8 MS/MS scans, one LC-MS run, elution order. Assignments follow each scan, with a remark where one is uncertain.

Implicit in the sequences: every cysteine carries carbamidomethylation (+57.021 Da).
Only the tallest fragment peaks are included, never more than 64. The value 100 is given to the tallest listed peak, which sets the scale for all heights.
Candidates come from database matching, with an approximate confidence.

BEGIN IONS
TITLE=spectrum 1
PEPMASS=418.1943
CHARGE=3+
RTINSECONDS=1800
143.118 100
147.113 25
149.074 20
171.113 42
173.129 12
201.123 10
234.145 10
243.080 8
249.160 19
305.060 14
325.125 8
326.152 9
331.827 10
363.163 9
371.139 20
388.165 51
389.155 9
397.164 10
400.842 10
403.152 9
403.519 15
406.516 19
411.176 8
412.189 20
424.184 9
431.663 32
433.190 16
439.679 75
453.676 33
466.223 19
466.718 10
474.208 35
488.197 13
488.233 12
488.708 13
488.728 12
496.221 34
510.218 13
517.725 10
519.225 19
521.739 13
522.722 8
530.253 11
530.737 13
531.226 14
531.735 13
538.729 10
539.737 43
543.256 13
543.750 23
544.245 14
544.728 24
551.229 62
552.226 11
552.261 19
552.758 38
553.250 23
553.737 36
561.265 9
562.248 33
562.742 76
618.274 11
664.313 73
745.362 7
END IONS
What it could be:
  MQHLEQTLSK with a calcium ion in place of two protons (+37.947 Da) (unlocalised) (90%)
Annotated peaks: y1 147.113, y2 234.145, b2-NH3 243.080, y8³⁺ 331.827, y6-H2O²⁺ 363.163, b3 397.164, b6²⁺ 403.152, precursor-H2O³⁺ 412.189, b7²⁺ 453.676, y8-H2O²⁺ 488.233, y8-NH3²⁺ 488.728, b8²⁺ 510.218, b9-H2O²⁺ 544.728, y9-H2O²⁺ 552.261, y9-NH3²⁺ 552.758, b9²⁺ 553.737, y9²⁺ 561.265

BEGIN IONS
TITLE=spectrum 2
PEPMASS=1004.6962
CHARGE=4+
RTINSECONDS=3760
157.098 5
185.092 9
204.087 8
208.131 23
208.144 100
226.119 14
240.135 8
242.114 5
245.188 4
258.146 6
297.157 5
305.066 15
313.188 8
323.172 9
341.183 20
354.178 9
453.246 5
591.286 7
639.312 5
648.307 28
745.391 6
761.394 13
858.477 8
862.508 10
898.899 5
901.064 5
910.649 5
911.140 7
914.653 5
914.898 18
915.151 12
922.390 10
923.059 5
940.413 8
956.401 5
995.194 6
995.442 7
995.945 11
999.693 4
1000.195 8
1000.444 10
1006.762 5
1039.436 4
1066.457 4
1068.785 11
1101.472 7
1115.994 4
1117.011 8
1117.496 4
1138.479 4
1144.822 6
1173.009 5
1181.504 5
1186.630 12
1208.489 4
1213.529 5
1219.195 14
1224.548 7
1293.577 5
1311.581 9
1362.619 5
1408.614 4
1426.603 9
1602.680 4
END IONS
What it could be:
  VGTTPQQVADSDDDHSEGGLVENHVDGTMNM[+15.9949]LGGGSSAGR at M+2 (45%)
  VGTTPQQVADSDDDHSEGGLVENHVDGTM[+15.9949]NMLGGGSSAGR at M+2 (40%)
  VGTTPQQVADSDDDHSEGGLVEN[+0.9840]HVDGTM[+15.9949]NMLGGGSSAGR at M+1 (5%)
Annotated peaks (top candidate): b2 157.098, b3-H2O 240.135, b3 258.146, b4-H2O 341.183, PQQ internal 354.178, PQQV internal 453.246, y7 591.286, PQQVAD internal 639.312, y8 648.307, y9 761.394, precursor-H2O⁴⁺ 999.693, y33³⁺ 1101.472, y36³⁺ 1219.195, y25²⁺ 1224.548, y14-H2O 1293.577, y14 1311.581, y15-CH4SO 1362.619, y15 1426.603

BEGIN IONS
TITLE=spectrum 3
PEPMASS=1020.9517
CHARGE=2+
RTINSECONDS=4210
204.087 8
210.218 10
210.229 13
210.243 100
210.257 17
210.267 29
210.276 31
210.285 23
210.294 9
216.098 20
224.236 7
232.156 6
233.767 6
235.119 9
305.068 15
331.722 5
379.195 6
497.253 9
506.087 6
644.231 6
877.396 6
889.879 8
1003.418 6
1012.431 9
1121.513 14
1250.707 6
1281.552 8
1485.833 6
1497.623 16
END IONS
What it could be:
  SQTNLTDCPFHDQPHLM (90%)
Bond coverage: 7 of 16; Specificity: one end was not made by the enzyme; Order not fixed by the main ion series: S1-Q2, T3-L5, T6-D7, P9-F10, H11-Q13, P14-H15, L16-M17
Annotated peaks: b2 216.098, y4 497.253, y7 877.396, b15²⁺ 889.879, precursor-NH3²⁺ 1012.431, y9 1121.513, y10 1281.552, y12 1497.623

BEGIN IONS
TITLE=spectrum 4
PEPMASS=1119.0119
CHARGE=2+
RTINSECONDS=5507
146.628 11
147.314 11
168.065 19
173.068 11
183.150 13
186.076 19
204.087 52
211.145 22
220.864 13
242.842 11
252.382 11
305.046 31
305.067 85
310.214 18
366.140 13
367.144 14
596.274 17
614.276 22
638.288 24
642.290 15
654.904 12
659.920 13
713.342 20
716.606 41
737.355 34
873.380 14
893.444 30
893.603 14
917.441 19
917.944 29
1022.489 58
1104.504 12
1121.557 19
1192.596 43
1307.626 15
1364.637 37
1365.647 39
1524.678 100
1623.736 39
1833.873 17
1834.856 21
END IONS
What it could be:
  GDSGSPLVCGDAVEGVVTW[+31.9898]GSR (85%)
Bond coverage: 11 of 21; Order not fixed by the main ion series: G1-S5, P6-L7, G15-V16, T18-R22
Annotated peaks: PL-CO internal 183.150, PL internal 211.145, PLV internal 310.214, b7 614.276, y5 638.288, PLVCGD internal 642.290, b8 713.342, y6 737.355, b9 873.380, y8 893.444, y17²⁺ 917.441, y17²⁺ M+1 917.944, y9 1022.489, y10 1121.557, y11 1192.596, y12 1307.626, y13 1364.637, y13 M+1 1365.647, y14 1524.678, y15 1623.736, y17 1833.873

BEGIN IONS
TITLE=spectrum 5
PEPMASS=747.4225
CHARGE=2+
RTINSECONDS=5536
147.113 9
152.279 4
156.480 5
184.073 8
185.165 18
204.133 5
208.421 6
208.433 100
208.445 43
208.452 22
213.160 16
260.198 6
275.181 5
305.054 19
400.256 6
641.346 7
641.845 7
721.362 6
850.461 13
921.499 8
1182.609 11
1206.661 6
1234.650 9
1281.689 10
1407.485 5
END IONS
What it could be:
  VIVNFAPTIQEIK with a sodium ion in place of a proton (+21.982 Da) (unlocalised) (90%)
Annotated peaks: y1 147.113, a2 185.165, b2 213.160, y2 260.198, y11²⁺ 641.346, y11²⁺ M+1 641.845, y7 850.461, y8 921.499, y10 1182.609, b11 1234.650, y11 1281.689

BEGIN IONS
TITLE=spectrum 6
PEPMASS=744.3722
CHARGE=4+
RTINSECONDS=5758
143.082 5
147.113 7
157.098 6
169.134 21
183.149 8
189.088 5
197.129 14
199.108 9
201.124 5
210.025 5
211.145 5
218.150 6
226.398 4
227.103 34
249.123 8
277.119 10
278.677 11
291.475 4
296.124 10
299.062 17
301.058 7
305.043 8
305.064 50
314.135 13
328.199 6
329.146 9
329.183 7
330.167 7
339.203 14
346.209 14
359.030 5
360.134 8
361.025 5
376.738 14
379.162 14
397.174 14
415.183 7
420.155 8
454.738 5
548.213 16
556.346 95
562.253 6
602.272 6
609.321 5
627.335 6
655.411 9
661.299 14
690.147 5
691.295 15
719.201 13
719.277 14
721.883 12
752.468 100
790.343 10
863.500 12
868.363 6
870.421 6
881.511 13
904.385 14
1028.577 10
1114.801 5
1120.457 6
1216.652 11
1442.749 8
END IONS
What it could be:
  STCAQLENPSVETLPESTFEPVPIQAK at M+2 (99%)
Bond coverage: 16 of 26; Order not fixed by the main ion series: S1-T2, C3-A4, P9-L14, P15-E16, S17-T18, P23-I24
Annotated peaks: y1 147.113, PV-CO internal 169.134, LP-CO internal 183.149, b2 189.088, PV internal 197.129, PE-CO internal 199.108, y2-NH3 201.124, LP internal 211.145, y2 218.150, PE internal 227.103, TF internal 249.123, FE internal 277.119, y5²⁺ 278.677, PES-H2O internal 296.124, PES internal 314.135, y3-H2O 328.199, y3-NH3 329.183, VET internal 330.167, PIQ internal 339.203, y3 346.209, CAQ internal 360.134, y7²⁺ 376.738, PEST internal 415.183, b4 420.155, b5 548.213, y5 556.346, PESTF internal 562.253, PSVETL internal 627.335, y6 655.411, b6 661.299, PESTFE internal 691.295, y13²⁺ 721.883, y7 752.468, b7 790.343, y8-H2O 863.500, y8 881.511, b8 904.385, y9 1028.577, y11 1216.652, y13 1442.749

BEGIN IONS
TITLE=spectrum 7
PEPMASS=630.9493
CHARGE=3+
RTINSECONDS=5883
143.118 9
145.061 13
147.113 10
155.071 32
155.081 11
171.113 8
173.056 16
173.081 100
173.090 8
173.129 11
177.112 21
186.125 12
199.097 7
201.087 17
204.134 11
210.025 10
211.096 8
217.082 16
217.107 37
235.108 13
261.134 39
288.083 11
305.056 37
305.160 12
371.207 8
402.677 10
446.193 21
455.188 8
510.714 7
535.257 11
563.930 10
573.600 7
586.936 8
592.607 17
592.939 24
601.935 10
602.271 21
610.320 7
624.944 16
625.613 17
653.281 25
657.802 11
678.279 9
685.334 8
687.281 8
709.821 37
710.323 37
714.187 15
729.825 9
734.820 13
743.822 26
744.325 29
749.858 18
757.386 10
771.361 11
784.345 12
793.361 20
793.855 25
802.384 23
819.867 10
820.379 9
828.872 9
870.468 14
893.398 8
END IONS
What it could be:
  DGDGKIGVEEFSTLVAES and a calcium ion in place of two protons (+37.947 Da), position not fixed by the fragments (40%)
Annotated peaks: a2 145.061, b2 173.056, y2-H2O 217.082, b3 288.083, b9²⁺ 455.188, y15³⁺ 535.257, y16³⁺ 573.600, y17³⁺ 592.607, y17³⁺ M+1 592.939, precursor-H2O³⁺ 624.944, b13-H2O²⁺ 678.279, b13²⁺ 687.281, b14-H2O²⁺ 734.820, b14²⁺ 743.822, b14²⁺ M+1 744.325, b15-H2O²⁺ 784.345, b15²⁺ 793.361, y15-NH3²⁺ 793.855, y15²⁺ 802.384, b16-H2O²⁺ 819.867, b16²⁺ 828.872, b17²⁺ 893.398

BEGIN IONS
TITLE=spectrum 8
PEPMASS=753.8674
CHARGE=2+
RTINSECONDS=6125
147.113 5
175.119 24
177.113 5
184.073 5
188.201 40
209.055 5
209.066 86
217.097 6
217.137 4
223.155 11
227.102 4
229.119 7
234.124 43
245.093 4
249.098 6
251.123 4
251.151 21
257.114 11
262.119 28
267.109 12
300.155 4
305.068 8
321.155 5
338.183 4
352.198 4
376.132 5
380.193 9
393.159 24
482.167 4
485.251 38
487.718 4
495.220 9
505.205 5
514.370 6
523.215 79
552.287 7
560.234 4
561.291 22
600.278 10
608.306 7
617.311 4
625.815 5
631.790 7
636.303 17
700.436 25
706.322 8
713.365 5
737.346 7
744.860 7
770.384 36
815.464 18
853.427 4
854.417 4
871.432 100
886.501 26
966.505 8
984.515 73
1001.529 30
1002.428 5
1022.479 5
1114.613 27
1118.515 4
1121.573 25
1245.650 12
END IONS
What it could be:
  [+27.9949]-DIEHLTGLDFYR (80%)
Annotated peaks: y1 175.119, HL-CO internal 223.155, a2 229.119, EH-H2O internal 249.098, HL internal 251.151, b2 257.114, EH internal 267.109, y2-NH3 321.155, y2 338.183, HLT internal 352.198, IEH internal 380.193, y3 485.251, a4 495.220, b4-H2O 505.205, b4 523.215, y9-H2O²⁺ 552.287, y9²⁺ 561.291, y4 600.278, a5 608.306, y10²⁺ 625.815, b5 636.303, y5 713.365, b6 737.346, precursor-H2O²⁺ 744.860, y6 770.384, y7-H2O 853.427, y7 871.432, y8-H2O 966.505, y8 984.515, b9 1022.479, y9 1121.573

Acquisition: This one is from Mus musculus. 5 µL CSF digested with LysC/trypsin in ammonium bicarbonate with deoxycholate, reduced and alkylated, STAGE-tip C18 desalting; EASY-nLC 1000, 120 min gradient, Q Exactive HF, DDA and DIA; label-free quantification. Enzyme: trypsin. Peptides were fragmented with HCD and the spectra were recorded on Q Exactive HF.